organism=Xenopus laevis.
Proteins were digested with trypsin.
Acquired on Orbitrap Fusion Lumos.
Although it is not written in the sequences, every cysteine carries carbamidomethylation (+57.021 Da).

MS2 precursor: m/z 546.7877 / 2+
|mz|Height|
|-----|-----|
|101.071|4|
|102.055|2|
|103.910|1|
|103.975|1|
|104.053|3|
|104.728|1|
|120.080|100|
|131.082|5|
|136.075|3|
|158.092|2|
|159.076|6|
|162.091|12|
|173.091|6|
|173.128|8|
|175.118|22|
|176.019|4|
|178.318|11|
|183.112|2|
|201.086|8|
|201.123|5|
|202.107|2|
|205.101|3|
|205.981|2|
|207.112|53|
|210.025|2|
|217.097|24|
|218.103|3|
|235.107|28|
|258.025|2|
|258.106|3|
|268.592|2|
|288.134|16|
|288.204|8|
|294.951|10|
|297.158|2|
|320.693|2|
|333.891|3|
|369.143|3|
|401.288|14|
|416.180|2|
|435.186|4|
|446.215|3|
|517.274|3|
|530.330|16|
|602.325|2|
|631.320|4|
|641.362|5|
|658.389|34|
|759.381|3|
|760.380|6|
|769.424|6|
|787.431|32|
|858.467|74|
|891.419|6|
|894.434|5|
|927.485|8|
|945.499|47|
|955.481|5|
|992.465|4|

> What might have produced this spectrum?
FSAEQELIR
Assignment confidence: confident, 99%

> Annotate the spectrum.
Imm-F: 120.08
y(7): 858.47
a(2): 207.11
y(8): 945.50
y(5): 658.39
y(6): 787.43
b(2): 235.11
b(2)-H2O: 217.10
y(1): 175.12
y(4): 530.33
b(3)-H2O: 288.13
y(3): 401.29
y(2): 288.20
y(8)-H2O: 927.49
int. AE: 201.09
y(6)-H2O: 769.42
int. SA: 159.08
int. AE-CO: 173.09
y(5)-NH3: 641.36
int. SA-CO: 131.08
b(4): 435.19
Imm-Q: 101.07
int. EQ: 258.11
int. SAEQ: 416.18
y(5)-H2O²⁺: 320.69
y(1)-NH3: 158.09
Imm-E: 102.06

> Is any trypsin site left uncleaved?
No.